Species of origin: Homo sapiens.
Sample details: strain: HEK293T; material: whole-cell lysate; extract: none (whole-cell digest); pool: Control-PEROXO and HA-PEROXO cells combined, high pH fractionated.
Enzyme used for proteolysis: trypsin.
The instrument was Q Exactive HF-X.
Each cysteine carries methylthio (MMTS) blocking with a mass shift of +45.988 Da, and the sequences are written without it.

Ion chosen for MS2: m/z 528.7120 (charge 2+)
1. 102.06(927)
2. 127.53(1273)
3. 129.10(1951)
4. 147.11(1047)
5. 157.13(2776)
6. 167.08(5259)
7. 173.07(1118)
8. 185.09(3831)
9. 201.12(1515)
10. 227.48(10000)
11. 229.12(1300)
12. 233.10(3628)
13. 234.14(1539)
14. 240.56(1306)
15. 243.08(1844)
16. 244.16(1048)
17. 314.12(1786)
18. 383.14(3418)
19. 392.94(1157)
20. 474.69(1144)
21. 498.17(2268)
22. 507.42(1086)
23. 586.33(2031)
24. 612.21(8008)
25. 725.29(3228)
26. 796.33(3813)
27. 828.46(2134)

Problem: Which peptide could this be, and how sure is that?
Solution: EMAINDCSK
Certainty: confident, 99%

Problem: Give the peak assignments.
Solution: 102.06 a(1); 129.10 y(1)-H2O; 147.11 y(1); 233.10 a(2); 234.14 y(2); 243.08 b(2)-H2O; 314.12 b(3)-H2O; 383.14 y(3); 498.17 y(4); 612.21 y(5); 725.29 y(6); 796.33 y(7)

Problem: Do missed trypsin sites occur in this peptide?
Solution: Zero.